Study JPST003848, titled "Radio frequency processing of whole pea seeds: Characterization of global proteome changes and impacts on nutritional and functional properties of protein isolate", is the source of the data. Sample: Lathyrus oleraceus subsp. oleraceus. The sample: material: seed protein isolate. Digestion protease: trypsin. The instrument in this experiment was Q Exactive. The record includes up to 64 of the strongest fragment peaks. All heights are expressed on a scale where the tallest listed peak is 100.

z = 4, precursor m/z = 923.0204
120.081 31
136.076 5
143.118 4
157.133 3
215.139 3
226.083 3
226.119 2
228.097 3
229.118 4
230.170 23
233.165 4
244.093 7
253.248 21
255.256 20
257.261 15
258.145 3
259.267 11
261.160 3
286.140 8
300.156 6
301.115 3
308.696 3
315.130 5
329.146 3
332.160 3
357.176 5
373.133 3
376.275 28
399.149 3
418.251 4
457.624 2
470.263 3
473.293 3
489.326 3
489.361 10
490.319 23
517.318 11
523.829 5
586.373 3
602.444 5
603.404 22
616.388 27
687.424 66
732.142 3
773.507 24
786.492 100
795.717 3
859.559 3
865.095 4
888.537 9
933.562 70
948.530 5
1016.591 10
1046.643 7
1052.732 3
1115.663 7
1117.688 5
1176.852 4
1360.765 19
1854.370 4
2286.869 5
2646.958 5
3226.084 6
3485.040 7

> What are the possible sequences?
1. [TMT6plex]-STVVAVFIANEESSAITGVGIDALVQDGLLNK[TMT6plex] (confidence 0.99)

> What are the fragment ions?
immonium F (120.081), int IT (215.139), int NE-H2O (226.083), int ID (229.118), cleaved tag (230.170), int FI-CO (233.165), int NE (244.093), int TGV (258.145), int FI (261.160), int GID (286.140), int IDA (300.156), int QDG (301.115), int ANE (315.130), int GIDA (357.176), int NEE (373.133), y1 (376.275), b2 (418.251), y2-NH3 (473.293), a3 (489.326), y2 (490.319), b3 (517.318), y3-NH3 (586.373), y3 (603.404), b4 (616.388), b5 (687.424), y5 (773.507), b6 (786.492), y6 (888.537), b7 (933.562), y7 (1016.591), b8 (1046.643), y8 (1115.663), b9 (1117.688), b11 (1360.765)

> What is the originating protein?
Acetylornithine deacetylase (KIW84_025080, A0A9D4YHB1, Pisum sativum), residues 156 to 187.

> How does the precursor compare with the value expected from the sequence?
The deviation from the calculated m/z of 923.0158 is +5.0 ppm.